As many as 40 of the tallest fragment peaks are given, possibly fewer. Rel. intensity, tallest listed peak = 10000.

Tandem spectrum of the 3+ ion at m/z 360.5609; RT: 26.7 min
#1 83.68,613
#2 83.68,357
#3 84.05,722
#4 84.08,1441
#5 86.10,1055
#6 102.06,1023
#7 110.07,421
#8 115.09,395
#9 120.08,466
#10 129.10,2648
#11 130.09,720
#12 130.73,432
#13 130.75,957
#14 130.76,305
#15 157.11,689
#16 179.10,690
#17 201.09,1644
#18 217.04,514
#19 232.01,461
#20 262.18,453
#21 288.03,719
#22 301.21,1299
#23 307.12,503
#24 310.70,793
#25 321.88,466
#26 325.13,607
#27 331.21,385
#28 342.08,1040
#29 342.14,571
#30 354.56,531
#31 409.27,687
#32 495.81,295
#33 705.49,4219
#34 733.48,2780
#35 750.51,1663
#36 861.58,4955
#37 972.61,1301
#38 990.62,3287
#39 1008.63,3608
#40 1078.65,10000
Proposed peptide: RRLPPIKEA, 99%
PTMs: none
Molecular formula: C48H86N16O12
Calculated monoisotopic mass: 1078.6611 Da
Mass error: -0.2 ppm
Intensity explained: 46%
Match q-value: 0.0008
Protein match: Phosphatidylinositol 4-kinase alpha (PI4KA, P42356)
Location: 779-787
Protein's organism: Homo sapiens
Precursor neutral mass: 1078.661 Da
What each peak is:
| m/z | ion |
|---|---|
| 861.58 | b7 |
| 705.49 | a6 |
| 990.62 | b8 |
| 733.48 | b6 |
| 201.09 | y2-18 |
| 84.08 | Imm-K-17 |
| 972.61 | b8-18 |
| 86.10 | Imm-L/I |
| 102.06 | Imm-E |
| 310.70 | b5^2+ |
| 84.05 | Imm-E-18 |
| 157.11 | b2^2+ |
| 409.27 | b3-17 |
| 354.56 | p-18^3+ |
| 262.18 | b4^2+ |
| 495.81 | b8^2+ |

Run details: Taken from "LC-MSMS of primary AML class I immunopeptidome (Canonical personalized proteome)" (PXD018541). Biological source: Homo sapiens. Sample details: material: leukemic blasts; clinical group: acute myeloid leukemia; extract: MHC class I peptides. The peptides under study were measured in the absence of a protease digestion step. The mass spectrometer used for acquisition was Q Exactive HF.